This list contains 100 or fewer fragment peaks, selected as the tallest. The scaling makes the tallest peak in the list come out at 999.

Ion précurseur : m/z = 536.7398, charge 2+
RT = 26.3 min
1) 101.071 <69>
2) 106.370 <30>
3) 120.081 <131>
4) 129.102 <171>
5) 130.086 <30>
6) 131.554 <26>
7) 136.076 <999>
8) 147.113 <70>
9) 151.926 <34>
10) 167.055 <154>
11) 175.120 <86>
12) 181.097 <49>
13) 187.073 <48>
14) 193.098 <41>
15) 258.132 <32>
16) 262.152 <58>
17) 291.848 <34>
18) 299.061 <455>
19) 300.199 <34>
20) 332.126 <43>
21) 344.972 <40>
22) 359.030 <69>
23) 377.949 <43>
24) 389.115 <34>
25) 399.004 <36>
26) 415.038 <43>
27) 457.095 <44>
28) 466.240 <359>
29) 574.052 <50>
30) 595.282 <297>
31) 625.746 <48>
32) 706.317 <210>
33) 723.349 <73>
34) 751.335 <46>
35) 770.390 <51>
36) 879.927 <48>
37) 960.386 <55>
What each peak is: imm. Y at 136.076 | y4 at 466.240 | y5 at 595.282 | y6-NH3 at 706.317 | imm. F at 120.081 | y1 at 175.120 | y6 at 723.349 | imm. Q at 101.071 | y2 at 262.152 | b2 at 187.073 | b3-H2O at 332.126
Best match: EGYQEGFSR (0.99)
Formula: C46H65N13O17
Precursor error: +2.7 ppm
Explained intensity: 57%
Observed mass: 1071.465 Da

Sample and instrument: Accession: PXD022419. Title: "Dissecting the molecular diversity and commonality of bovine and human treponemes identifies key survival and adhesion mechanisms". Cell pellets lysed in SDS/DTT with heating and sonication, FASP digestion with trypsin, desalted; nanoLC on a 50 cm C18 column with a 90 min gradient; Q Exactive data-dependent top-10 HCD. The proteins were cleaved with trypsin. Instrument of acquisition: Q Exactive.